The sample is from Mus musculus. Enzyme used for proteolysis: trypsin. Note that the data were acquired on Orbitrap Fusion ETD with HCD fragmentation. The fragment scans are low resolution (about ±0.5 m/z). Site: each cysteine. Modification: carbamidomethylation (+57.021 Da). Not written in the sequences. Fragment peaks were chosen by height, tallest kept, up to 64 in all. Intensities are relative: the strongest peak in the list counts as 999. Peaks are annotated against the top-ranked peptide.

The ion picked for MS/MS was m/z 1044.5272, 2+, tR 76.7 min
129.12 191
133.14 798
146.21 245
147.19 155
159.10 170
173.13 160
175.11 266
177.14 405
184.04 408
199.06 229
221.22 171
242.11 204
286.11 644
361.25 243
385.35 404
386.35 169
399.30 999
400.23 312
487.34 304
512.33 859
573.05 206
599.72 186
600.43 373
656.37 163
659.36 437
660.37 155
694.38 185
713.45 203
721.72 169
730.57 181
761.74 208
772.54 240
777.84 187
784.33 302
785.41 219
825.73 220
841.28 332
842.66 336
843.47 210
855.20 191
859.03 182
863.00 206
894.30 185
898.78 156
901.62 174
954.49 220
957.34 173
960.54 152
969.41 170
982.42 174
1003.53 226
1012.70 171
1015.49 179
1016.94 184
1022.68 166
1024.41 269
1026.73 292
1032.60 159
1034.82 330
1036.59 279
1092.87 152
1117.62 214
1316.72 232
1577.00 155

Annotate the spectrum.
y6 (841.28), y7 (954.49), y10 (1316.72), y12 (1577.00), b1 (173.13), b2 (286.11), b3 (399.30), b4 (512.33), b5 (659.36), b6 (772.54), y1-H2O (129.12), y8 or b9-NH3 (1117.62), b3 iso1 (400.23), b5 iso1 (660.37)

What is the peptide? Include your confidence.
[+43.0058]-ELLIFLAQYLCNEYQK [fairly high, 90%]

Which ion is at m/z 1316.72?
Identity of m/z 1316.72: y10 - the last 10 residues (AQYLCNEYQK), charge 1+.

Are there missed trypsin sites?
The peptide contains none.